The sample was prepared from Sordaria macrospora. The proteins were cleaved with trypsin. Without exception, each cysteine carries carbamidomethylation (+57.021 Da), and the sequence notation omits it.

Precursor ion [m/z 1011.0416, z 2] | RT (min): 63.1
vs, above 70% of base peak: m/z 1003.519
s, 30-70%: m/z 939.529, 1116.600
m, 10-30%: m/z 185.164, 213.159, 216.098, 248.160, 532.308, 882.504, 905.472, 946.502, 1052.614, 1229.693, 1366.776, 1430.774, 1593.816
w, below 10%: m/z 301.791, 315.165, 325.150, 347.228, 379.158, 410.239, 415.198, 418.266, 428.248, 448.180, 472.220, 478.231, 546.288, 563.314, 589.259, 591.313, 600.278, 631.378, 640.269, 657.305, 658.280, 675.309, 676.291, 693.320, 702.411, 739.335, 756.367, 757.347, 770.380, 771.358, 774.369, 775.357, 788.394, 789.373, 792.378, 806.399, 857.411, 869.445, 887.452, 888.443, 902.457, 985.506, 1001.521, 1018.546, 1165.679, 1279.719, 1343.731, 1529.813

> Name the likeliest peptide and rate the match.
IVSQYSNLLGPM(+15.99)AVNAVTK
Conf.: confident

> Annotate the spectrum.
y2 at 248.160, y3 at 347.228, y4 at 418.266, y5 at 532.308, y6 at 631.378, y7 at 702.411, y9 at 946.502, y10 at 1003.519, y11 at 1116.600, y12 at 1229.693, y13 at 1343.731, y14 at 1430.774, y15 at 1593.816, b2 at 213.159, b4 at 428.248, b5 at 591.313, b7 at 792.378, b8 at 905.472, b9 at 1018.546, y9-CH4SO at 882.504, y10-CH4SO at 939.529, y10-H2O at 985.506, y11-CH4SO at 1052.614, y14-CH4SO at 1366.776, b4-H2O at 410.239, b7-H2O at 774.369, b7-NH3 at 775.357, b8-H2O at 887.452, b8-NH3 at 888.443, b9-NH3 at 1001.521, a2 at 185.164, a5 at 563.314, internal SQ at 216.098, internal VSQ at 315.165, internal SQY at 379.158, internal LGPM(+15.99) at 415.198, internal VSQY at 478.231, internal PM(+15.99)AVNA at 600.278

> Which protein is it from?
T-complex protein 1 subunit delta (SMACR_00605, A0A8S8ZHD3), residues 167 to 185.

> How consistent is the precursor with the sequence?
The computed m/z is 1011.0404; the error is therefore +1.2 ppm.

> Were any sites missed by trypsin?
No, none.

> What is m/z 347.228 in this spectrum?
What appears at m/z 347.228 is y3, namely the last 3 residues (VTK), charge 1+.